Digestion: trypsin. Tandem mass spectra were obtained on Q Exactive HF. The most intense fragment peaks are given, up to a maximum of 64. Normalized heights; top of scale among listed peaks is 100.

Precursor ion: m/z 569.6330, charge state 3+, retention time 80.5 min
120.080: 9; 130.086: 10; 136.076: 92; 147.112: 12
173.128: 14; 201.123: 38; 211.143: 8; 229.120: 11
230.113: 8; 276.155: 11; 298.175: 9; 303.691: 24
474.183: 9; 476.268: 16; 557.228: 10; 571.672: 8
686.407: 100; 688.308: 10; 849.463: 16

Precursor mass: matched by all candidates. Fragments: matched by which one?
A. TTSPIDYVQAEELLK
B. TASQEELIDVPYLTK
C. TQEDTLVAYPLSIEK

C, sequence TQEDTLVAYPLSIEK. Counting the matched b and y ions gives 1 for A, 1 for B and 8 for C.

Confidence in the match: confident
Peaks accounted for: y1 (147.11); y2 (276.16); y4 (476.27); y6 (686.41); y7 (849.46); b2 (230.11); b4 (474.18); b6 (688.31); y1-NH3 (130.09); int LS-CO (173.13); int LS (201.12); int PL (211.14); int PLS (298.18); imm. Y (136.08)